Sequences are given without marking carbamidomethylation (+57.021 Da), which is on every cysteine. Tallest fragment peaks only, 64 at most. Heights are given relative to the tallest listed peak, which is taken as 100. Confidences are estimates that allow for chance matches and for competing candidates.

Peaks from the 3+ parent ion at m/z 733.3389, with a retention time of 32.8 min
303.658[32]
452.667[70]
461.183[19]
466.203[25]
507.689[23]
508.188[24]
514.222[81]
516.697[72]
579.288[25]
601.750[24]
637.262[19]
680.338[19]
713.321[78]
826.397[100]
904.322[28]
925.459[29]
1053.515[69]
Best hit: TM(+15.99)HQM(+15.99)NEQLGAVLAQHETQ - highly likely
Mods: oxidation on M2 and oxidation on M5
Chemical formula: C89H144N28O33S2
Calculated monoisotopic mass: 2196.9892 Da
Precursor error: +2.6 ppm
Measured neutral mass: 2196.995 Da
Peaks accounted for:
m/z 452.667: b7^2
m/z 466.203: internal AQHE
m/z 507.689: b8-18^2
m/z 508.188: b8-17^2
m/z 514.222: y4
m/z 516.697: b8^2
m/z 601.750: b10^2
m/z 637.262: b11^2
m/z 713.321: y6
m/z 826.397: y7
m/z 904.322: b7
m/z 925.459: y8
m/z 1053.515: y10

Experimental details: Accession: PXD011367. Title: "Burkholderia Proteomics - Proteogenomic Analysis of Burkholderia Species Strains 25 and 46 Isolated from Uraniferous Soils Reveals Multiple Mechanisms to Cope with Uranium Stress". The sample was obtained from Burkholderia sp. H5.7(2011). Sample details: strain: SRS-46; genome: SAMN08567954; material: cells; treatment: untreated (no uranium); dose: 0 µM uranium; time: 1 day; medium: 4 M medium with 0.04% yeast extract. Proteins were proteolysed with trypsin. Acquisition instrument: Q Exactive.